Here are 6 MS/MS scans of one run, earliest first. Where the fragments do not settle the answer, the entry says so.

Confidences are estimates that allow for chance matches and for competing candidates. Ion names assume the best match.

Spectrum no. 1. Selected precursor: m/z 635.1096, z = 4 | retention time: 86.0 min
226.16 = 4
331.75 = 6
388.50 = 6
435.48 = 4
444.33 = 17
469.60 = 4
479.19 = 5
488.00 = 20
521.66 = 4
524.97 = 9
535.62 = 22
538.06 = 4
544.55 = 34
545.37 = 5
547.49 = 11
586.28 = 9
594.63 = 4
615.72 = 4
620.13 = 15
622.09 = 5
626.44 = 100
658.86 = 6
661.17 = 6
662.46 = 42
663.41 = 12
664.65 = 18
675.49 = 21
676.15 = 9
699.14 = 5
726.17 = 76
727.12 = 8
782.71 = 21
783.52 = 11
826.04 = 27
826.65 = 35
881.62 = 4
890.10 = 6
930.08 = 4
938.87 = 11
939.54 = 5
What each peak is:
444.33  y4+
524.97  y9++
675.49  y12++
726.17  y13++
782.71  y14++
826.04  y15++
890.10  y16++
938.87  y17++
626.44  y17+++
664.65  y18+++
547.49  b2+
662.46  b3+
331.75  b3++
488.00  b6++
544.55  b7++
663.41  b3+ iso1
Best hit: K(tmtpro)NDPQSITADDLHQLLVVAR
ID confidence: 0.95

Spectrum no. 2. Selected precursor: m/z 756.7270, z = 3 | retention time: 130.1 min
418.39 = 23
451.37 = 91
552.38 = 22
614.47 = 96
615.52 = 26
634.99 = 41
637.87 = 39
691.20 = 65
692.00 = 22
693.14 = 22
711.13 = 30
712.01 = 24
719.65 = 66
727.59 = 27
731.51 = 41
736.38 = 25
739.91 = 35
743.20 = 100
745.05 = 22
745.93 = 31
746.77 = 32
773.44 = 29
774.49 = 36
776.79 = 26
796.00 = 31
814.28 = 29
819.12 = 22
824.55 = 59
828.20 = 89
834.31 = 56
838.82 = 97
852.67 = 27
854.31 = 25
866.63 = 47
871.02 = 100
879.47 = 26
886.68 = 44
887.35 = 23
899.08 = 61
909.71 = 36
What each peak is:
451.37  y1+
614.47  y2+
727.59  y3+
552.38  y6++
637.87  y8++
719.65  y9++
828.20  b14++
909.71  b15++
814.28  b7-NH3+
819.12  b14-H2O++
615.52  y2+ iso1
Best hit: NMLTEELYGNTFQLYK(tmtpro)
ID confidence: 0.90

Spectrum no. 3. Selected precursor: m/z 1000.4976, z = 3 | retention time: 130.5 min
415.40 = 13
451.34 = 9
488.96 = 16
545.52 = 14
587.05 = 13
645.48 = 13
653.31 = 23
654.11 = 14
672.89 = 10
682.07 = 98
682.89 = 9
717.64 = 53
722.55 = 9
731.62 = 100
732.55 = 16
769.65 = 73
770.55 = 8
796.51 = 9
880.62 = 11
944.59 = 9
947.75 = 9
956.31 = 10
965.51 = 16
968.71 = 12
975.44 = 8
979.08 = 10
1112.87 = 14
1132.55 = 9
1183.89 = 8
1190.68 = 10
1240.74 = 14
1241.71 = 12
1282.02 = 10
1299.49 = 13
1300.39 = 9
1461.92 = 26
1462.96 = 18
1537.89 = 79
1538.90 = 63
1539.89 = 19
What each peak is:
965.51  y8+
1240.74  y11+
1537.89  y14+
769.65  y14++
415.40  b4++
488.96  b5++
545.52  b6++
682.07  b9++
1461.92  b10+
731.62  b10++
1132.55  b18++
1241.71  y11+ iso1
1462.96  b10+ iso1
1538.90  y14+ iso1
Best hit: (tmtpro)-C(cam)LHNFLTDGVPAEGAFTEDFQGLR selected as M+1
ID confidence: 0.65
Not ruled out: (tmtpro)-C(cam)LHN(deam)FLTDGVPAEGAFTEDFQGLR [0.30]
The extra dalton could be deamidation or an isotope peak.

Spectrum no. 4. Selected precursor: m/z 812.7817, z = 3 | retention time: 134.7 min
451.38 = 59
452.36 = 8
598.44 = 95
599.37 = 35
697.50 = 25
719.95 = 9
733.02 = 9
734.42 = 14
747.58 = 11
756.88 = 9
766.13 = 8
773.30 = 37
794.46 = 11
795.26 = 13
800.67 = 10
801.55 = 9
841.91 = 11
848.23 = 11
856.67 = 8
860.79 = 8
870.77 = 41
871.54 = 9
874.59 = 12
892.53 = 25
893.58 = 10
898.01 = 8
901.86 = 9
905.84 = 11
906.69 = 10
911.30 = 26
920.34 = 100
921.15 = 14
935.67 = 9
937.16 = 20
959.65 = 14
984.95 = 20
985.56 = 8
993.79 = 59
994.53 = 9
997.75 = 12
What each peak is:
451.38  y1+
598.44  y2+
697.50  y3+
959.65  y5+
773.30  y10++
937.16  y13++
892.53  b8+
870.77  b15++
920.34  b16++
993.79  y14++ or b17++
452.36  y1+ iso1
599.37  y2+ iso1
893.58  b8+ iso1
Best hit: IHEAIIQSPPIDYFDVFK(tmtpro)
ID confidence: 0.90

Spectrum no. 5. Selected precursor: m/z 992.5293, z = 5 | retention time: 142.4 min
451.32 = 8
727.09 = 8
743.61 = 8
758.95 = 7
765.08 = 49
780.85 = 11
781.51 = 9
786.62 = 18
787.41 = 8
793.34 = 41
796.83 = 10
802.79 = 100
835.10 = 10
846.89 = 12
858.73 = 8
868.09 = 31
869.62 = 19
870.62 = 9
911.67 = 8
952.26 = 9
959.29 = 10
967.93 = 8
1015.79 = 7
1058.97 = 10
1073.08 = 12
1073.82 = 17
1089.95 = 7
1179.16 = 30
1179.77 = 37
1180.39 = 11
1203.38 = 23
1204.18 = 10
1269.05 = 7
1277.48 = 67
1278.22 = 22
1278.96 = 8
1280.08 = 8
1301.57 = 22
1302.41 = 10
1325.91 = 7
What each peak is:
451.32  y1+
869.62  y5+
911.67  y14++
967.93  y15++
1073.08  y17++
1179.16  y19++
786.62  y19+++
1277.48  y21++
1280.08  y32+++
846.89  b12++
1203.38  b18++
835.10  b19+++
1301.57  b20++
868.09  b20+++
870.62  y5+ iso1
Best hit: (tmtpro)-EPILNIHDLTQIHSDM(ox)NLPVPDPILLTNSHDGLDGPTYK(tmtpro) selected as M+1
ID confidence: 0.60
Not ruled out: (tmtpro)-EPILN(deam)IHDLTQIHSDM(ox)NLPVPDPILLTNSHDGLDGPTYK(tmtpro) [0.10]
The extra dalton could be deamidation or an isotope peak.

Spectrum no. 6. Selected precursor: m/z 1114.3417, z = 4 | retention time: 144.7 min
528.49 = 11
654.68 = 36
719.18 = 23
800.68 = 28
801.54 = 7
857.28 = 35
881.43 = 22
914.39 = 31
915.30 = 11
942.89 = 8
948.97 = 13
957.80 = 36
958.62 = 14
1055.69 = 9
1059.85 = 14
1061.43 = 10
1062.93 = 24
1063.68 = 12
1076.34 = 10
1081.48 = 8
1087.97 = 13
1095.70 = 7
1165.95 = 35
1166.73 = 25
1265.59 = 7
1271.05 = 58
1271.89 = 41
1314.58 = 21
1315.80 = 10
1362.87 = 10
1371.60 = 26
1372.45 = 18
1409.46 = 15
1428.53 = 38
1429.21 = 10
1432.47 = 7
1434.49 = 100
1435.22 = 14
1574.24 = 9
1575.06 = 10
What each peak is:
1055.69  y6+
528.49  y6++
881.43  y12++
1059.85  y15++
1165.95  y17++
1271.05  y19++
1314.58  y20++
1371.60  y21++
1428.53  y22++
1574.24  y24++
654.68  b6++
719.18  b7++
800.68  b8++
857.28  b9++
914.39  b10++
957.80  b11++
1062.93  b13++
1362.87  y21-H2O++
Best hit: (tmtpro)-TLQK(tmtpro)LDEYLNSPLPDEIDEN(deam)SMEDIK(tmtpro)FSTR
ID confidence: 0.70

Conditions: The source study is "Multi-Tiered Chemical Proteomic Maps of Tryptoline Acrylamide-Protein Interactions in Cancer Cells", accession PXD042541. Source organism: Homo sapiens. Sample conditions: strain: Ramos; material: cells. The peptides result from digestion with trypsin. The spectra were recorded with CID fragmentation. Expect fragment mass errors of up to 0.5 m/z.